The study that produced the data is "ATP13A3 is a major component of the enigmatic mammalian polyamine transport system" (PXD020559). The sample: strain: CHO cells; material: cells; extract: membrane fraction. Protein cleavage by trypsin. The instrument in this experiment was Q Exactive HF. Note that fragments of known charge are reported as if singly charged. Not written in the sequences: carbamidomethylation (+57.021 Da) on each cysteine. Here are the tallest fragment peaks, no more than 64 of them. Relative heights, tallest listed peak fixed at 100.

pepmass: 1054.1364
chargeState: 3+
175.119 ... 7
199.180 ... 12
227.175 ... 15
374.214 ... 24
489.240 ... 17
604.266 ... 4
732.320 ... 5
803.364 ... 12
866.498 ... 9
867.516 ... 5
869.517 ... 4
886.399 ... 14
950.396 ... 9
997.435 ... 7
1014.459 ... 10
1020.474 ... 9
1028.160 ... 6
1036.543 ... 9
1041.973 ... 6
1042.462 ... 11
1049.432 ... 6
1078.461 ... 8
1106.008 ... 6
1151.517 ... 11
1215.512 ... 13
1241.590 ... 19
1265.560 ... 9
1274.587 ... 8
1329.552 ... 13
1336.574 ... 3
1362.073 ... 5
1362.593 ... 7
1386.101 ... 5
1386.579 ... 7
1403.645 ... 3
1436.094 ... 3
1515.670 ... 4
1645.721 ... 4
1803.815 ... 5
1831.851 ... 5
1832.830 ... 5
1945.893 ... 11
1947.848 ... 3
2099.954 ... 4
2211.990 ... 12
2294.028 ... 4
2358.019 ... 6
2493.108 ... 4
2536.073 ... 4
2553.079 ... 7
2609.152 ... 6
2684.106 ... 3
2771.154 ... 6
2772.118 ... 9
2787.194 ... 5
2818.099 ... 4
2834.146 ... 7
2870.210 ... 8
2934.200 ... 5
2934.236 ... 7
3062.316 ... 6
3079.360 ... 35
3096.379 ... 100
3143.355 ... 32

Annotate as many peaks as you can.
y_3 (374.21), y_4 (489.24), b_2 (227.18), y_8-CH4SO (886.40), y_11 (1329.55), y_10 (1215.51), y_7 (803.36), a_2 (199.18), b_17 (1945.89), y_10-CH4SO (1151.52), y_9-CH4SO (1014.46), y_11-CH4SO (1265.56), y_8 (950.40), y_25-CH4SO (2870.21), y_9 (1078.46), b_11 (1274.59), y_25 (2934.24), y_1 (175.12), y_22-CH4SO (2553.08), b_18^2 (1041.97), b_20 (2358.02), y_24-CH4SO (2771.15), b_19^2 (1106.01), b_24 (2787.19), y_6 (732.32), b_16 (1831.85), b_20-CH4SO (2294.03), y_24-NH3 (2818.10), b_14 (1645.72), y_13 (1515.67), y_5 (604.27), y_23-CH4SO (2684.11), b_23^2 (1336.57), b_12 (1403.65)

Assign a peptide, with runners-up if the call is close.
LLVSMCQGNRDENQSVNHQM(+15.99)AQDDAQR (very high)

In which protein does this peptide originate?
Annexin (Anxa7, A0A8C2M2V3), residues 297 to 323.

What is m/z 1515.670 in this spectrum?
You are looking at y_13 at m/z 1515.670, which corresponds to the last 13 residues (SVNHQMAQDDAQR), charge 1+.